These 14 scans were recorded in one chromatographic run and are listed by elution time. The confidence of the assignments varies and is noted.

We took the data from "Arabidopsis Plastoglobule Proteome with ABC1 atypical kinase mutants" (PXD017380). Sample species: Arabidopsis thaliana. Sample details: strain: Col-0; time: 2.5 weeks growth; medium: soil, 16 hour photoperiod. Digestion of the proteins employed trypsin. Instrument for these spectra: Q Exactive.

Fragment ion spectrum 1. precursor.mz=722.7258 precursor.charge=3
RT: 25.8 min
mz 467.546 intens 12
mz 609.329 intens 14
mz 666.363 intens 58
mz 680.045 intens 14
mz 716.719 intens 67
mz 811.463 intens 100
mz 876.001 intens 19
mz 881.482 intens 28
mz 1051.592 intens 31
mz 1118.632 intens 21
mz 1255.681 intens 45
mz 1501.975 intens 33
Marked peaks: y(5) = 666.363, y(7) +SK = 881.482, y(9) +GI = 1051.592, y(11) +GF = 1255.681, y(15)(2+) = 811.463, p-H2O(3+) = 716.719
Peptide matches: {"EATDKPVAVGFGISKPEH(+57.02)VK": "less likely, 25%", "EATDKPVAVGFGISK(+57.02)PEHVK": "less likely, 5%", "something else": "more likely than not, 70%"}

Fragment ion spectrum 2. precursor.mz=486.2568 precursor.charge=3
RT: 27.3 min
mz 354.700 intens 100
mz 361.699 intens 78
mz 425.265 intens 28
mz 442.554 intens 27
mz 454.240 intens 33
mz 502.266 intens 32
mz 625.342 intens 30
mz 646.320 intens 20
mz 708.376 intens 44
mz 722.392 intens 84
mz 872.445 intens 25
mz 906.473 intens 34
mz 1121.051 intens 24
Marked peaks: none made
Peptide matches: no peptide assigned

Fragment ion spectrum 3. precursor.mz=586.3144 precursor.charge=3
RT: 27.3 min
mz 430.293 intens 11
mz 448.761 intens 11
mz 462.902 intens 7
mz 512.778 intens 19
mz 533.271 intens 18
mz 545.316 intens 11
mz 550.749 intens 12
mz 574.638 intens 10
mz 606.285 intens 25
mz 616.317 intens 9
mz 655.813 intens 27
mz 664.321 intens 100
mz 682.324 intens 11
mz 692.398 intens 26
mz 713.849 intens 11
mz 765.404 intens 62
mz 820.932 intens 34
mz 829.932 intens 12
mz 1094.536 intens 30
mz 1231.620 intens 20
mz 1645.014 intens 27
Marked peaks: y(6) = 692.398, y(10) = 1094.536, y(13)(2+) +KIH(+57.02) = 765.404, b(9)(2+) = 533.271, b(11)(2+) +FD = 664.321, b(12)(2+) +V = 713.849, b(11)-NH3(2+) = 655.813
Peptide matches: {"VQKIH(+57.02)SGEEFDVALK": "less likely, 20%", "VQK(+57.02)IHSGEEFDVALK": "less likely, 20%", "something else": "about even, 60%"}

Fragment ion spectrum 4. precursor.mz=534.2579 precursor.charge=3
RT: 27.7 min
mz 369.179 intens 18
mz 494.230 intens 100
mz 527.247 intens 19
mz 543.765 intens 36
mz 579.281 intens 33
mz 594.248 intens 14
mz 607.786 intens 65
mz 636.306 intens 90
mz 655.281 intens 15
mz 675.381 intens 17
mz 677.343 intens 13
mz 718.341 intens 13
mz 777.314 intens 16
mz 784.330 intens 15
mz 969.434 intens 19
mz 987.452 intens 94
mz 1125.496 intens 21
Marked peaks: y(7) = 777.314, y(9) +PI = 987.452, y(9)(2+) = 494.230, y(10)(2+) +V = 543.765, y(11)(2+) +A = 579.281, y(12)(2+) +G = 607.786, y(9)-H2O = 969.434, b(4)-H2O = 369.179, internal PIPHAD(+23.96) = 655.281
Peptide matches: {"EGVTGAVPIPHADEGK with an aluminium ion in place of three protons (+23.958 Da); the site is not settled": "about even, 40%", "something else": "about even, 60%"}

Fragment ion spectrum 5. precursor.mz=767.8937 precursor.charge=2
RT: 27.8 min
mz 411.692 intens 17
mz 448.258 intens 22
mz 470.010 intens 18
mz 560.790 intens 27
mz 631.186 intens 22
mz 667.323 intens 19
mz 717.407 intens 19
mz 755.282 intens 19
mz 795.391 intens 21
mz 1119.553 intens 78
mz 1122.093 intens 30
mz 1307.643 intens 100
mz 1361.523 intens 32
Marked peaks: y(6) = 795.391, y(9) +PVQ = 1119.553, y(11) +TS = 1307.643
Peptide matches: {"QVTSPVQW(+31.99)ETTVK": "less likely, 35%", "something else": "more likely than not, 65%"}

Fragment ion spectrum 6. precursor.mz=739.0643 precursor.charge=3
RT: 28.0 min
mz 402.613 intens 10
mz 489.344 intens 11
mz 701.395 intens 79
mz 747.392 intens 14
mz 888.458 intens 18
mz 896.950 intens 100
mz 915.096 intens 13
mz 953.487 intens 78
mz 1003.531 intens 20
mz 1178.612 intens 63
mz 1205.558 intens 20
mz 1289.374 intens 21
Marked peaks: y(4) = 489.344, y(10) = 1178.612, y(16)(2+) = 896.950, y(17)(2+) +I = 953.487
Peptide matches: {"IPVISNVDAQPH(+57.02)ADPDTIKK": "less likely, 30%", "something else": "more likely than not, 70%"}

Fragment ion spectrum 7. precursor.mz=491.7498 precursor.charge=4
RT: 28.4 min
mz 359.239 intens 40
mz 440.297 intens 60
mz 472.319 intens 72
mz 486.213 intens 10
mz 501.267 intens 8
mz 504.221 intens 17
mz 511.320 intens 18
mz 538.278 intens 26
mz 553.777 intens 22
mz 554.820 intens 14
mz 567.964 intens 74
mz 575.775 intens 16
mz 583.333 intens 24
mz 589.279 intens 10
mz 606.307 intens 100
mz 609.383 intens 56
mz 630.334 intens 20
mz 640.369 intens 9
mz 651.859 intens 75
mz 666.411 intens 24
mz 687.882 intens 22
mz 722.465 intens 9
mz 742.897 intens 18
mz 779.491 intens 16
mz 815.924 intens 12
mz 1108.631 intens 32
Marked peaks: y(3) +ALR = 359.239, y(4) +I = 472.319, y(5) +H = 609.383, y(6) +I = 722.465, y(7) +G = 779.491, y(11) = 1108.631, y(11)(2+) = 554.820, y(12)(2+) +H(+57.02) = 651.859, y(14)(3+) +QA = 501.267, y(15)(2+) +E = 815.924, y(16)(3+) +A = 567.964, y(17)(3+) +D = 606.307, y(14)-NH3(2+) = 742.897
Peptide matches: {"FDAEQAH(+57.02)GANSGIHIALR": "more likely than not, 65%", "something else": "less likely, 35%"}

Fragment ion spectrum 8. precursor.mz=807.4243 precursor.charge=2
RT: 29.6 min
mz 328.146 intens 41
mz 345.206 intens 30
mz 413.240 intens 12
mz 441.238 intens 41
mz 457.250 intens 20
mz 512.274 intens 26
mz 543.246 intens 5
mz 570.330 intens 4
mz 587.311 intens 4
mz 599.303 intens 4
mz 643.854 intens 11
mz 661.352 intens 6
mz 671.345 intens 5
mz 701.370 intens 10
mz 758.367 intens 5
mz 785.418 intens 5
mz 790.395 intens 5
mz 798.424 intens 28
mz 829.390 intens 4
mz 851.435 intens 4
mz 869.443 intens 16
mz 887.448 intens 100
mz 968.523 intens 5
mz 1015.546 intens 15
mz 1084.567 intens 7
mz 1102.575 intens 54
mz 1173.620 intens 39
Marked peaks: y(7) = 661.352, y(8) +E = 790.395, y(9) +P = 887.448, y(10) +K = 1015.546, y(11) +S = 1102.575, y(12) +A = 1173.620, y(12)(2+) = 587.311, y(13)(2+) +L = 643.854, y(14)(2+) +D = 701.370, b(3) +(+27.99)-ALD = 328.146, b(4) +L = 441.238, b(5) +A = 512.274, b(6) +S = 599.303, y(9)-H2O = 869.443, y(11)-H2O = 1084.567, a(4) = 413.240, p-H2O(2+) = 798.424, internal PEGTGT = 543.246
Peptide matches: {"(+27.99)-ALDLASKPEGTGTPTK": "highly likely, 90%"}
Elemental formula: C69H116N18O26 | Precursor mass error: +2.0 ppm | Explained intensity: 84% | Order not fixed by the main ion series: A1-L2, G10-K16

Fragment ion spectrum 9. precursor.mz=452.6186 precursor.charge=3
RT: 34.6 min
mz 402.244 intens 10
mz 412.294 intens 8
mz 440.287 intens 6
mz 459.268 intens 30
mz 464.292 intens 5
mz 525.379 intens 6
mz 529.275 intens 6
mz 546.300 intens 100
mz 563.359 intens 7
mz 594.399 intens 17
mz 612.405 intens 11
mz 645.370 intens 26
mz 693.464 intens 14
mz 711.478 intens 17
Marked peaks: y(3) +LNR = 402.244, y(4) +G = 459.268, y(5) +S = 546.300, y(6) +V = 645.370, b(3) +LK(+57.02)L = 412.294, b(4) +L = 525.379, b(5) +S = 612.405, b(6) +V = 711.478, y(5)-NH3 = 529.275, b(5)-H2O = 594.399, b(6)-H2O = 693.464, b(8)-H2O(2+) = 440.287
Peptide matches: {"LK(+57.02)LLSVVSGLNR": "less likely, 35%", "(+57.02)-LKLLSVVSGLNR": "less likely, 35%", "something else": "less likely, 30%"}

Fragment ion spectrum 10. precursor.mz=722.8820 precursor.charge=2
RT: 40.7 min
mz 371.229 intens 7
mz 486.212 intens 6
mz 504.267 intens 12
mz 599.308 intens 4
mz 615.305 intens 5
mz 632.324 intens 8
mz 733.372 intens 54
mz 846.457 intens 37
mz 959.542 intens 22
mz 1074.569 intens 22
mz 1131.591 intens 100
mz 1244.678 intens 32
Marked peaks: y(4) = 504.267, y(5) +Q = 632.324, y(6) +T = 733.372, y(7) +I = 846.457, y(8) +L = 959.542, y(9) +D = 1074.569, y(10) +G = 1131.591, y(11) +I = 1244.678, b(6) = 599.308, y(5)-NH3 = 615.305
Peptide matches: {"AEIGDLITQLES(+27.99)K": "highly likely, 85%", "something else": "less likely, 15%"}
Elemental formula: C62H105N15O24 | Precursor mass error: +2.6 ppm | Explained intensity: 96% | Order not fixed by the main ion series: A1-E2, L10-K13

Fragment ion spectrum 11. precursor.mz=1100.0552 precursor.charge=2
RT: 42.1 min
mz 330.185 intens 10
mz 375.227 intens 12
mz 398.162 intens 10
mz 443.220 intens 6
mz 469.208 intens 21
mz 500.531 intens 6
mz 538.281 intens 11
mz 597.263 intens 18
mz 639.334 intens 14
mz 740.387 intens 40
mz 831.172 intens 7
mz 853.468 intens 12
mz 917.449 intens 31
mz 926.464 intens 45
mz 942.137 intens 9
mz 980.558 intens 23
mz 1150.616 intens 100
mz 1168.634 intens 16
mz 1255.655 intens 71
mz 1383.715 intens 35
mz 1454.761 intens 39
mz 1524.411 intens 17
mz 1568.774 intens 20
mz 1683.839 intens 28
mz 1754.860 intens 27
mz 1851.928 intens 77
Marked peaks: y(3) +LDK = 375.227, y(4) +Y = 538.281, y(5) +T = 639.334, y(6) +T = 740.387, y(7) +L = 853.468, y(9) +W(+15.99)L = 1168.634, y(10) +S = 1255.655, y(11) +Q = 1383.715, y(12) +A = 1454.761, y(13) +N = 1568.774, y(14) +D = 1683.839, y(15) +A = 1754.860, y(16) +P = 1851.928, y(16)(2+) = 926.464, y(9)-H2O = 1150.616, y(16)-H2O(2+) = 917.449, b(3)-H2O = 330.185, internal PADNA = 469.208, internal PADNAQ = 597.263
Peptide matches: {"FSLPADNAQSW(+15.99)LLTTYLDK": "more likely than not, 75%", "something else": "less likely, 25%"}

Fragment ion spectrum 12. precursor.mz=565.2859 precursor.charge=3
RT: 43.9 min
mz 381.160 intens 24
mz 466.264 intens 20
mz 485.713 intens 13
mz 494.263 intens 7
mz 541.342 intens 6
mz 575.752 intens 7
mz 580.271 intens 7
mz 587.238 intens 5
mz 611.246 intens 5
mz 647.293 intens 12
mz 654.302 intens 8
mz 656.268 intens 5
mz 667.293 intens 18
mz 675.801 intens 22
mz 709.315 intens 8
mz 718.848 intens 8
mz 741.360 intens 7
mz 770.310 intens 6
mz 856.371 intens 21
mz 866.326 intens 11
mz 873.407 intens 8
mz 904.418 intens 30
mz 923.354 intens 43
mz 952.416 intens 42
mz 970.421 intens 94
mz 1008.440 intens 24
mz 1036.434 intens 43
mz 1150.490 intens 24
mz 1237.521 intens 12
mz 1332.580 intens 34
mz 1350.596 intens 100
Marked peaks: b(7) = 709.315, b(8) +F = 856.371, b(9) +N = 970.421, b(13) = 1350.596, b(9)-H2O = 952.416, b(13)-H2O = 1332.580, internal PPEGI = 494.263
Peptide matches: {"LSNLGAEFNPPEGIVI plus an aluminium ion in place of three protons (+23.958 Da), site not determined": "about even, 40%", "something else": "about even, 60%"}

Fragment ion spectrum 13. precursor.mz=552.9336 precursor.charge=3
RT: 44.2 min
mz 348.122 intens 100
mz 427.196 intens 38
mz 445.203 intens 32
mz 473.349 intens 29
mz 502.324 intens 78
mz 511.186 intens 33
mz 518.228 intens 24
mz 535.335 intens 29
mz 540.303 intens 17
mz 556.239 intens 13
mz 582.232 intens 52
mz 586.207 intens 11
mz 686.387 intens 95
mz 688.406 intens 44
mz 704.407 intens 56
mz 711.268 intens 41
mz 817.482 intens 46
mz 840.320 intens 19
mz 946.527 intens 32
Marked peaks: y(4) = 502.324, y(5) +W(+15.99) = 704.407, y(6) +L = 817.482, y(7) +E = 946.527, b(3) +M(+15.99)AE = 348.122, b(4) +Y = 511.186, b(5) +A = 582.232, b(6) +E = 711.268, b(7) +E = 840.320, y(5)-H2O = 686.387, b(5)-CH4SO = 518.228
Peptide matches: {"M(+15.99)AEYAEELW(+15.99)ELLK": "more likely than not, 70%", "something else": "less likely, 30%"}

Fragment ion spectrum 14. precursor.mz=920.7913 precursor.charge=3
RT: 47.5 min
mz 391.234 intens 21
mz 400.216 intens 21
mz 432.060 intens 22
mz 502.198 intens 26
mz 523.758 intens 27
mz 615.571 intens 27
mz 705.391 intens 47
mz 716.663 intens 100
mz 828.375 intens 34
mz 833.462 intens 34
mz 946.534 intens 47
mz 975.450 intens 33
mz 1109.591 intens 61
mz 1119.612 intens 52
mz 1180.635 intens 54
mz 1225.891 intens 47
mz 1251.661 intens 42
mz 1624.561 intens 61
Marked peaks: y(3) +FPK = 391.234, y(6) +SIN = 705.391, y(7) +Q = 833.462, y(8) +L = 946.534, y(9) +Y = 1109.591, y(10) +A = 1180.635, y(11) +A = 1251.661, b(7) = 828.375, b(8) +F = 975.450
Peptide matches: {"NVNEEEIFASSFAAAAYLQSINFPK": "highly likely, 90%"}
Elemental formula: C126H186N30O40 | Precursor mass error: +2.8 ppm | Explained intensity: 49% | Order not fixed by the main ion series: N1-I7, A9-A14, S20-N22, F23-K25